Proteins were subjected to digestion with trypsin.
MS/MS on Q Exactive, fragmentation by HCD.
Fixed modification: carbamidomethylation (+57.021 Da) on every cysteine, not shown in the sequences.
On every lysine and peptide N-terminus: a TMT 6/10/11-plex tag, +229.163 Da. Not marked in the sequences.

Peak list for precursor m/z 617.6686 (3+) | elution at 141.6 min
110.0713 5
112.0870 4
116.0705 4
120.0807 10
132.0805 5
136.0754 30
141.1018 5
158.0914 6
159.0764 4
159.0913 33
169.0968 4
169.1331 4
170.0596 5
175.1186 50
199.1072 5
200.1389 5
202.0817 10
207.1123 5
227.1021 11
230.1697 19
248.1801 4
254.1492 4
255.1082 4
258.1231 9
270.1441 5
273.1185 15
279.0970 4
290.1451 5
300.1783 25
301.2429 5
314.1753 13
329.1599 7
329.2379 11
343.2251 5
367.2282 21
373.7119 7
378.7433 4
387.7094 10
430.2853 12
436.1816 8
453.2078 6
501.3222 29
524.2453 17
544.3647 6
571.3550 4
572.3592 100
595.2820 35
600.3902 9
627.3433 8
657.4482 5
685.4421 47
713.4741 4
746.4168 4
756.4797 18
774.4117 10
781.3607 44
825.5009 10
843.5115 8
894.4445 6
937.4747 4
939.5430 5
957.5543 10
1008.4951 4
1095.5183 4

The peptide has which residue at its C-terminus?
Arginine, R.

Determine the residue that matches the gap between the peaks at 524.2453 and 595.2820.
The peaks are 71.0367 apart, matching alanine (A) with residue mass 71.0371.

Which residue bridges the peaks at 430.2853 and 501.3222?
The gap comes to 71.0369. The residue that fits is alanine (A), residue mass 71.0371.

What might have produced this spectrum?
VTAAIASNIWAAYDR (confidence 99%)

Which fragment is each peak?
112.0870 (immonium R-NH3) | 136.0754 (immonium Y) | 158.0914 (y1-NH3) | 159.0764 (AS internal) | 159.0913 (immonium W) | 175.1186 (y1) | 202.0817 (SN internal) | 230.1697 (whole tag) | 258.1231 (WA internal) | 273.1185 (y2-NH3) | 279.0970 (YD internal) | 290.1451 (y2) | 301.2429 (a1) | 329.1599 (WAA internal) | 329.2379 (b1) | 430.2853 (b2) | 436.1816 (y3-NH3) | 453.2078 (y3) | 501.3222 (b3) | 524.2453 (y4) | 544.3647 (a4) | 572.3592 (b4) | 595.2820 (y5) | 657.4482 (a5) | 685.4421 (b5) | 756.4797 (b6) | 781.3607 (y6) | 825.5009 (b7-H2O) | 843.5115 (b7) | 894.4445 (y7) | 939.5430 (b8-H2O) | 957.5543 (b8) | 1008.4951 (y8) | 1095.5183 (y9)